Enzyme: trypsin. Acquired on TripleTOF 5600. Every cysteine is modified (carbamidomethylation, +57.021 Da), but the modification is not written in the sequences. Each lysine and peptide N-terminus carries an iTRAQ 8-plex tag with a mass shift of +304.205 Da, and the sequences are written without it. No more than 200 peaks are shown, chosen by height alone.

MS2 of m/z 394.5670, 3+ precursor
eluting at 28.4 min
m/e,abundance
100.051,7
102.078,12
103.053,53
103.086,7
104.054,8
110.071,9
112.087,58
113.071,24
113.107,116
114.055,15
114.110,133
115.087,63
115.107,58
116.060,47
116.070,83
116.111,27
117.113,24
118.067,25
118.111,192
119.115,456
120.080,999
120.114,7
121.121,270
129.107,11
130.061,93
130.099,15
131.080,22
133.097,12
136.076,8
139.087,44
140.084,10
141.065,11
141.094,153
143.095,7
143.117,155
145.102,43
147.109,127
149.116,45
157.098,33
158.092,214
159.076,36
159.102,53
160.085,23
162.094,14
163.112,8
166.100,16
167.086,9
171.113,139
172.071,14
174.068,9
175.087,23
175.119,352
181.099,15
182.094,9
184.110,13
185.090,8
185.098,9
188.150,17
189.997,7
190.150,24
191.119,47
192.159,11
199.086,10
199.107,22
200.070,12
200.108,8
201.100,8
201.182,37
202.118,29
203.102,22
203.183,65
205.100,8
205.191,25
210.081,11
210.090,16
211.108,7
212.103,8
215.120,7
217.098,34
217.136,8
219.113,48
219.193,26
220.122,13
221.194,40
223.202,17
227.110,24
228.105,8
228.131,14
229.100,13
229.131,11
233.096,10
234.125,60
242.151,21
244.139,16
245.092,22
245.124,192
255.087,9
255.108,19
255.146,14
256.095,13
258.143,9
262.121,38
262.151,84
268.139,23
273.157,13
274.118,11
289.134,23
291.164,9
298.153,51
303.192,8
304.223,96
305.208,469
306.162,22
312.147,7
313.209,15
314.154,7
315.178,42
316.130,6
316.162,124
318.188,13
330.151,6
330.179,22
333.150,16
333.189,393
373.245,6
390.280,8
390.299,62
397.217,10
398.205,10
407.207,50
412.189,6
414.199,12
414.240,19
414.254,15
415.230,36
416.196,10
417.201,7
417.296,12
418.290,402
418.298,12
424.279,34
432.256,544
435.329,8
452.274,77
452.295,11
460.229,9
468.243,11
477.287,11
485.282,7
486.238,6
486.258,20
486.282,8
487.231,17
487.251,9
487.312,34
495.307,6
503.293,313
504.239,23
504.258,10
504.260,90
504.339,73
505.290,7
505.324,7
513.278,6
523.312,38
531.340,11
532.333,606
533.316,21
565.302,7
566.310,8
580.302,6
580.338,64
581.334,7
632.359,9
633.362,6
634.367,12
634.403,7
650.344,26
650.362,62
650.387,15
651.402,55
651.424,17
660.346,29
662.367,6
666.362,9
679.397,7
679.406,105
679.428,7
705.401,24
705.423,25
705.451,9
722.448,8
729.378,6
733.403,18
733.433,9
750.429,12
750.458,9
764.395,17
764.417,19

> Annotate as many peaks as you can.
175.12 is y(1) | 262.15 is y(2) | 333.19 is y(3) | 432.26 is y(4) | 503.29 is y(5) | 650.36 is y(6) | 764.40 is y(7) | 418.29 is b(1) | 532.33 is b(2) | 679.41 is b(3) | 158.09 is y(1)-NH3 | 244.14 is y(2)-H2O | 245.12 is y(2)-NH3 | 315.18 is y(3)-H2O | 316.16 is y(3)-NH3 | 414.24 is y(4)-H2O | 415.23 is y(4)-NH3 | 485.28 is y(5)-H2O | 632.36 is y(6)-H2O | 390.30 is a(1) | 504.34 is a(2) | 131.08 is internal-AS-CO | 141.07 is internal-AS-H2O | 143.12 is internal-AV-CO | 159.08 is internal-AS | 171.11 is internal-AV | 191.12 is internal-FA-CO | 219.11 is internal-FA | 242.15 is internal-AVA | 258.14 is internal-VAS | 112.09 is Imm-R-NH3 | 113.11 is reporter ion | 114.11 is reporter ion | 115.11 is reporter ion | 116.11 is reporter ion | 117.11 is reporter ion | 118.11 is reporter ion | 119.12 is reporter ion | 120.11 is reporter ion | 121.12 is reporter ion | 633.36 is y(6)-H2O isotope

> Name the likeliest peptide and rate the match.
LNFAVASR
Probability correct: 99%

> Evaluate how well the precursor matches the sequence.
Computed m/z 394.5696, giving -6.7 ppm error.

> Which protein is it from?
Protein disulfide-isomerase A3 (Pdia3, P27773), residues 297 to 304.

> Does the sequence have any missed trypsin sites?
Zero missed sites.

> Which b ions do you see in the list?
b1, b2 and b3.